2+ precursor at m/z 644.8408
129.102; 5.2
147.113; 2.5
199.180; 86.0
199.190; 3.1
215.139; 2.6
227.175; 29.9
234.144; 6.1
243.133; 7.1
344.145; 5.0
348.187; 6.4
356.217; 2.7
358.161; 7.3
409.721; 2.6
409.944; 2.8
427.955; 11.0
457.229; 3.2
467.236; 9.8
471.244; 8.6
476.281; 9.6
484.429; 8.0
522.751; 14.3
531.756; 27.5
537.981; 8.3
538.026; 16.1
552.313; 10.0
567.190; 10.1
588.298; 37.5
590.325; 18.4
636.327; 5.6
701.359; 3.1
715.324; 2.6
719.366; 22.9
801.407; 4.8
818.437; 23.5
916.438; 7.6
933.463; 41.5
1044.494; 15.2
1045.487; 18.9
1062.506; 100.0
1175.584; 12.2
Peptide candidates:
1. IIEDVENKNSK (confidence 99%)
Modifications: none; Elemental formula: C54H93N15O21; Monoisotopic mass: 1287.6670 Da; Precursor mass error: +0.0 ppm; Explained intensity: 88%; From protein: Alanine--tRNA ligase (SS50377_12389, V6LRW9); Neutral mass: 1287.667 Da
Peak annotations: y1-H2O (129.102) | y1 (147.113) | a2 (199.180) | IE-CO internal (215.139) | b2 (227.175) | y2 (234.144) | IE internal (243.133) | EDV internal (344.145) | y3 (348.187) | b3 (356.217) | IED internal (358.161) | y7^2 (409.721) | IEDV internal (457.229) | y8^2 (467.236) | b4 (471.244) | y4 (476.281) | y9-H2O^2 (522.751) | y9^2 (531.756) | y10^2 (588.298) | y5 (590.325) | prec-NH3^2 (636.327) | y6-H2O (701.359) | y6 (719.366) | y7-NH3 (801.407) | y7 (818.437) | y8-NH3 (916.438) | y8 (933.463) | y9-H2O (1044.494) | y9-NH3 (1045.487) | y9 (1062.506) | y10 (1175.584)

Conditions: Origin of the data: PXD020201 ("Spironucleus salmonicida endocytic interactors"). The sample originates from Spironucleus salmonicida. Native anti-HA co-immunoprecipitation from wild-type and HA-CHC transgenic S. salmonicida trophozoites without cross-linking; SDS-PAGE, Instant blue staining, in-gel trypsin digestion; label-free LC-MS/MS on Orbitrap Fusion Lumos; Scaffold spectral-count filtering. Sample details: extract: native anti-HA co-immunoprecipitation eluate. The digesting enzyme was trypsin. Data were collected on Orbitrap Fusion Lumos.